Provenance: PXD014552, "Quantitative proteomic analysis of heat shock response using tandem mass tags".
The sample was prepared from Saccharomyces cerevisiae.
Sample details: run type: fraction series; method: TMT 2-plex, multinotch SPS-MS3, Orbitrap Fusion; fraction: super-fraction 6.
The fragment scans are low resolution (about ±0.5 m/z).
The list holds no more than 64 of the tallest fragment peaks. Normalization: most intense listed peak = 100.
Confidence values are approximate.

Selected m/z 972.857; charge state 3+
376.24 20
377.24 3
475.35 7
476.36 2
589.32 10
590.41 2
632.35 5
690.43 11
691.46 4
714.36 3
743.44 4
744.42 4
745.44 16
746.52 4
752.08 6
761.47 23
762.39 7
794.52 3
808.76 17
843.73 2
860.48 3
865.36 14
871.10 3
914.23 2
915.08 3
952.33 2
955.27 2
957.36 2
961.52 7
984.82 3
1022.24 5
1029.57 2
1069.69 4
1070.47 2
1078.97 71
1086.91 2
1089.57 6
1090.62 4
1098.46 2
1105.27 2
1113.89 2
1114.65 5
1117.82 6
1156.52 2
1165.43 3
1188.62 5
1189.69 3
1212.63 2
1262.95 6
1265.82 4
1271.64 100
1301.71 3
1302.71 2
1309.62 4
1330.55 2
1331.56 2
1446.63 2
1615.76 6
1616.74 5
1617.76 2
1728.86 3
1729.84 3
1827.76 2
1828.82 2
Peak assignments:
m/z 376.24: y1
m/z 475.35: y2
m/z 589.32: y3
m/z 690.43: y4
m/z 761.47: y5
m/z 860.48: y6
m/z 1089.57: y8
m/z 1188.62: y9
m/z 1301.71: y10
m/z 632.35: b3
m/z 745.44: b4
m/z 1330.55: b10
m/z 752.08: b12^2+
m/z 1615.76: b13
m/z 808.76: b13^2+
m/z 1728.86: b14
m/z 865.36: b14^2+
m/z 1078.97: b18^2+
m/z 1271.64: b22^2+
m/z 714.36: b11-H2O^2+
m/z 1069.69: b18-H2O^2+
m/z 377.24: y1 iso1
m/z 476.36: y2 iso1
m/z 590.41: y3 iso1
m/z 691.46: y4 iso1
m/z 746.52: b4 iso1
m/z 762.39: y5 iso1
m/z 1090.62: y8 iso1
m/z 1189.69: y9 iso1
m/z 1302.71: y10 iso1
m/z 1331.56: b10 iso1
m/z 1616.74: b13 iso1
m/z 1729.84: b14 iso1
Call: [TMT6plex]-TWDLPTGGC[Carbamidomethyl]IDGIIVDNVATNVK[TMT6plex] - 99%
PTMs: a TMT 6/10/11-plex tag on the N-terminus, carbamidomethylation on C9 and a TMT 6/10/11-plex tag on K23; Calculated monoisotopic mass: 2915.5468 Da; Share of listed intensity explained: 80%; Bonds covered: 13 of 22; Taxon: Saccharomyces cerevisiae; Precursor neutral mass: 2915.549 Da